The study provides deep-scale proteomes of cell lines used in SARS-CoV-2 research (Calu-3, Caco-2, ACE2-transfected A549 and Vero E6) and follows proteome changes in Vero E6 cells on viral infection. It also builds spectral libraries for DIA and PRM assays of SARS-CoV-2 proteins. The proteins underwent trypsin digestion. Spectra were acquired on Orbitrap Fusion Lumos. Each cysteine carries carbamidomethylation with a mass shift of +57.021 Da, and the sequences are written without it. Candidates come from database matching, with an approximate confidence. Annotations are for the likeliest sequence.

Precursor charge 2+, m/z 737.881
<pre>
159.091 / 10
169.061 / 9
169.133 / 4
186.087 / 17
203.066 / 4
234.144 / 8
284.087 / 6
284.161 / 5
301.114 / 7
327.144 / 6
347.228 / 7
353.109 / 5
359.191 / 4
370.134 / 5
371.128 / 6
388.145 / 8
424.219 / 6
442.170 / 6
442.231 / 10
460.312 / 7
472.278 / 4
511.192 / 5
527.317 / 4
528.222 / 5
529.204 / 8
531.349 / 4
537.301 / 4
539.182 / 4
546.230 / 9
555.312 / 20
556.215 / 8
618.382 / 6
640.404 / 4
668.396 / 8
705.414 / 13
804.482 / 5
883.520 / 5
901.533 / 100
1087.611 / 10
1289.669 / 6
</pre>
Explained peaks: 159.091: imm. W, 169.061: b2-NH3, 186.087: b2, 203.066: int DS, 234.144: y2, 284.087: b3-NH3, 284.161: int PVS, 301.114: b3, 347.228: y3, 359.191: int SSAL, 370.134: b4-H2O, 388.145: b4, 442.231: int PVSSA, 460.312: y4, 531.349: y5, 555.312: int PVSSAL, 556.215: b5-H2O, 618.382: y6, 705.414: y7, 804.482: y8, 883.520: y9-H2O, 901.533: y9, 1087.611: y10, 1289.669: y12
Potential peptides:
1. GQDSWPVSSALLSK (99%)
Cleavages seen: 11 of 13; Neutral mass: 1473.747 Da